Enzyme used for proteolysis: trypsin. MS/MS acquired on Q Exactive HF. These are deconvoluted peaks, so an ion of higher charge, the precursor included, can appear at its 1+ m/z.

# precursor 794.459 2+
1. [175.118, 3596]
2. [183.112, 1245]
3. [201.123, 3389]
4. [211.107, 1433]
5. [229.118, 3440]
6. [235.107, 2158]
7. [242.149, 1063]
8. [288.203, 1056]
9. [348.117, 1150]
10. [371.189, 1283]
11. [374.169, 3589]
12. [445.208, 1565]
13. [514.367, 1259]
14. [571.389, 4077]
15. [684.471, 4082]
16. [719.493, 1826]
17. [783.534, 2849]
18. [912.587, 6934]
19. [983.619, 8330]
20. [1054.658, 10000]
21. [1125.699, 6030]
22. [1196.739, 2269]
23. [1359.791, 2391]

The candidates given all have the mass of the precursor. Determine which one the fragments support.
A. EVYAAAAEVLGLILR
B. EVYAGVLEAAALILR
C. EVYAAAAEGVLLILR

A, which is EVYAAAAEVLGLILR.

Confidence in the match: high, 99%
Ions assigned:
- y10, 1054.66
- y9, 983.62
- y8, 912.59
- y11, 1125.70
- y6, 684.47
- y5, 571.39
- y1, 175.12
- b3-H2O, 374.17
- b2, 229.12
- a2, 201.12
- y7, 783.53
- y13, 1359.79
- y12, 1196.74
- int(YA), 235.11
- b4-H2O, 445.21
- b2-H2O, 211.11
- int(AAEV), 371.19
- y4, 514.37
- y2, 288.20